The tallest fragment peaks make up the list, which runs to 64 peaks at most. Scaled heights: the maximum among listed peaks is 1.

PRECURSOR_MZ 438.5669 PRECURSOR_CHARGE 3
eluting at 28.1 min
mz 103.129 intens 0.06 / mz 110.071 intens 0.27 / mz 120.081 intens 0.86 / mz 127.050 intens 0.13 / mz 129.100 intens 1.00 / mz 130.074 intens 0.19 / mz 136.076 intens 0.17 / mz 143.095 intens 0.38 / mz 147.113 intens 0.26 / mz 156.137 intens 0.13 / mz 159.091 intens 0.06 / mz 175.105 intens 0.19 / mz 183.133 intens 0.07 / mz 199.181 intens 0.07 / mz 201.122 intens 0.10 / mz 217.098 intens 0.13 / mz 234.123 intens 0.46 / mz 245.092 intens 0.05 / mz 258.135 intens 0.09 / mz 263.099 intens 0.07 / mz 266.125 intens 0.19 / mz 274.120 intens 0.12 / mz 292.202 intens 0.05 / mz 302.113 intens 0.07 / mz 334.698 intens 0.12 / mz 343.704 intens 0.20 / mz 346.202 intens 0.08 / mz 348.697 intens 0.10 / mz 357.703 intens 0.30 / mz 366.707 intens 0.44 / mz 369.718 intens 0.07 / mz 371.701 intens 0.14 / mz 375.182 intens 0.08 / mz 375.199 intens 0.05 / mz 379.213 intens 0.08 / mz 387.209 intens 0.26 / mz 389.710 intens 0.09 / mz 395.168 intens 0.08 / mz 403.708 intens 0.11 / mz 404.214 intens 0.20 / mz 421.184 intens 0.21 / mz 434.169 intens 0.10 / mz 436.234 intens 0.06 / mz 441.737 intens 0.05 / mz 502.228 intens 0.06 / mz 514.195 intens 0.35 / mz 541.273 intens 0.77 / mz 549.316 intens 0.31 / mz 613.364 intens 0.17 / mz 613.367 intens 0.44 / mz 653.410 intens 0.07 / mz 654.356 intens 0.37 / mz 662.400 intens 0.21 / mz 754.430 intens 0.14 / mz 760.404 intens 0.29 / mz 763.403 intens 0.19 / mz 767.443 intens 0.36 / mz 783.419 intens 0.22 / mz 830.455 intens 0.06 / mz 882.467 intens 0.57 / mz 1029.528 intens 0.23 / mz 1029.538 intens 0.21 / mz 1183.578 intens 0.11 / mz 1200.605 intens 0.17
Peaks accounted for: 147.113 (y1 +K), 404.214 (y3 +QE), 541.273 (y4 +H), 654.356 (y5 +I), 767.443 (y6 +L), 882.467 (y7 +D), 441.737 (y7²⁺), 1029.538 (y8 +F), 1200.605 (y10 +GN), 1183.578 (y10-NH3), 395.168 (internal HQE), 434.169 (internal GNFD), 110.071 (imm H), 120.081 (imm F)
Ranked matches:
#1 LGNFDLIHQEK, confident
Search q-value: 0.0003; Residues the ladder does not order: G2-N3, Q9-E10

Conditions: Digestion was done with trypsin.